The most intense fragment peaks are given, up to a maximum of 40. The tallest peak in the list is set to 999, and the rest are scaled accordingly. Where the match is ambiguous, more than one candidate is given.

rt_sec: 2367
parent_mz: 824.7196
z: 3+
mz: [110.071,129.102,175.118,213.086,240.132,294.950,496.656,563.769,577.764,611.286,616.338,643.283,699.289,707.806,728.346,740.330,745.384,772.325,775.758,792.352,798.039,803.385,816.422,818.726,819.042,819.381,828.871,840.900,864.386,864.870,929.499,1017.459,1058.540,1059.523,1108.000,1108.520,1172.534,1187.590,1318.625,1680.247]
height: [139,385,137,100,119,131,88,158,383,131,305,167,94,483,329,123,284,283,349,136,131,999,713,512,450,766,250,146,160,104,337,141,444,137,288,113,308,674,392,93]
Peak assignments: 110.071: immonium H; 175.118: y1; 240.132: b2-H2O; 577.764: b10 2+; 616.338: y5; 643.283: b11 2+; 699.289: b12-NH3 2+; 707.806: b12 2+; 728.346: y12 2+; 745.384: y6; 772.325: b13 2+; 792.352: b7; 803.385: p-CH4SO 3+; 816.422: y7; 819.042: p-NH3 3+; 819.381: p-NH3 3+ isotope; 828.871: b14 2+; 840.900: y14 2+; 864.386: b15 2+; 929.499: y8; 1017.459: b9; 1058.540: y9; 1108.000: y19 2+; 1172.534: y20 2+; 1187.590: y10; 1318.625: y11
Potential peptides: {"KEGTQM[+15.9949]TPQHMEELAEQEIAR": "99%"}
Mods: oxidation on M6
Molecular formula: C101H166N30O38S2
Calculated mass: 2471.1421 Da
Share of listed intensity explained: 78%
From protein: Cyclic AMP-responsive element-binding protein 3 (CREB3, O43889)
Protein positions: 99-119
Neutral mass: 2471.137 Da

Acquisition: The sample was obtained from Homo sapiens. Digestion protease: trypsin. Tandem mass spectra were obtained by HCD.